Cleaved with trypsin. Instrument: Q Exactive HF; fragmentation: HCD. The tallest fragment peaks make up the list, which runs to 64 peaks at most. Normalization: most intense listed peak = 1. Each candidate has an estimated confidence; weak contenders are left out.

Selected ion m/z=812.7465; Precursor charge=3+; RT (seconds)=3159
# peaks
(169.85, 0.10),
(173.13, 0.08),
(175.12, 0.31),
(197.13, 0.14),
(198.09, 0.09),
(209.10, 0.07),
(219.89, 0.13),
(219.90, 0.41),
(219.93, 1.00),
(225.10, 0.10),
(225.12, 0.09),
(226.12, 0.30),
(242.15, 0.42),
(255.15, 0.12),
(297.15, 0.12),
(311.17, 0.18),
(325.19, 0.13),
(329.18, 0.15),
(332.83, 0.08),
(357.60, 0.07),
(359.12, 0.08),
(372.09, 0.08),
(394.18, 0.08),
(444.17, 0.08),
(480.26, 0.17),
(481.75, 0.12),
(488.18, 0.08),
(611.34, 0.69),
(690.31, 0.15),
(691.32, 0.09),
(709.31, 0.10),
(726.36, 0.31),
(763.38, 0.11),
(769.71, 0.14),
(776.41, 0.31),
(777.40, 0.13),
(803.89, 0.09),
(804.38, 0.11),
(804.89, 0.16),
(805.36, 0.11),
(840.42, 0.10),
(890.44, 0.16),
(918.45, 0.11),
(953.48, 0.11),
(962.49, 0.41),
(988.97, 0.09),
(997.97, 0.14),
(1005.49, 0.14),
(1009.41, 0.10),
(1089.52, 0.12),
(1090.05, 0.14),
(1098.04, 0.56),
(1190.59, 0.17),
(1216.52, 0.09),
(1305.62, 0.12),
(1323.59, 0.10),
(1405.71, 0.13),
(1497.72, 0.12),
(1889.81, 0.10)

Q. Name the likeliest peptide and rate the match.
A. LQSLSQTHHVDIDHVDHWLR
Confidence in the match: almost certain, 99%

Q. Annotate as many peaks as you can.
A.
* 175.12 = y1
* 225.12 = b2-NH3
* 242.15 = b2
* 311.17 = b3-H2O
* 329.18 = b3
* 481.75 = y7²⁺
* 611.34 = y4
* 726.36 = y5
* 890.44 = y14²⁺
* 962.49 = y7
* 988.97 = y16-H2O²⁺
* 997.97 = y16²⁺
* 1089.52 = y18-NH3²⁺
* 1098.04 = y18²⁺
* 1190.59 = y9
* 1305.62 = y10